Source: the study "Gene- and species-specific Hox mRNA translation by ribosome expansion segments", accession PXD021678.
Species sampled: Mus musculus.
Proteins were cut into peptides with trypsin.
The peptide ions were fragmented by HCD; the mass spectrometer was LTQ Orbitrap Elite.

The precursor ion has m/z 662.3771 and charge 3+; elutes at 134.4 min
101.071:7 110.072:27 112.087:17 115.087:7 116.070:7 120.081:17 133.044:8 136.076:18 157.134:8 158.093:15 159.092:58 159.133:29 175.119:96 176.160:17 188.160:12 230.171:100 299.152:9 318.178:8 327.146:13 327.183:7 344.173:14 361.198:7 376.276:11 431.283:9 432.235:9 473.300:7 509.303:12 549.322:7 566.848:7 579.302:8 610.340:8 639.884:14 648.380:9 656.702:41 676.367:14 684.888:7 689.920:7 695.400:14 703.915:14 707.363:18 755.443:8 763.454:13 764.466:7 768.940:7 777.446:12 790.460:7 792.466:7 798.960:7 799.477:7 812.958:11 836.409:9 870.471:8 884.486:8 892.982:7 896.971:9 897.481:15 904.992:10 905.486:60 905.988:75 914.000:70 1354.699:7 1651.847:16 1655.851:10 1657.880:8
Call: (tmt)-SRGYVK(tmt)EQFAWR
Reliability: very strong, 99%
Lower-ranked matches: nothing close
Theoretical neutral mass: 1984.1049 Da | Precursor error: +2.3 ppm | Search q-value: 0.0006 | Neutral mass: 1984.109 Da | Order taken from the database: S1-R2, G3-V5
Fragment assignments:
- 175.119: y_1
- 361.198: y_2
- 432.235: y_3
- 579.302: y_4
- 707.363: y_5
- 836.409: y_6
- 473.300: b_2
- 792.466: b_5
- 639.884: b_7++
- 703.915: b_8++
- 777.446: b_9++
- 812.958: b_10++
- 905.988: b_11++
- 158.093: y_1-NH3
- 344.173: y_2-NH3
- 676.367: b_4-NH3
- 566.848: b_6-NH3++
- 695.400: b_8-NH3++
- 768.940: b_9-NH3++
- 897.481: b_11-NH3++
- 764.466: a_5
- 656.702: p-NH3+++
- 101.071: Q immonium
- 112.087: R-NH3 immonium
- 120.081: F immonium
- 136.076: Y immonium
- 159.092: W immonium
- 230.171: tag ion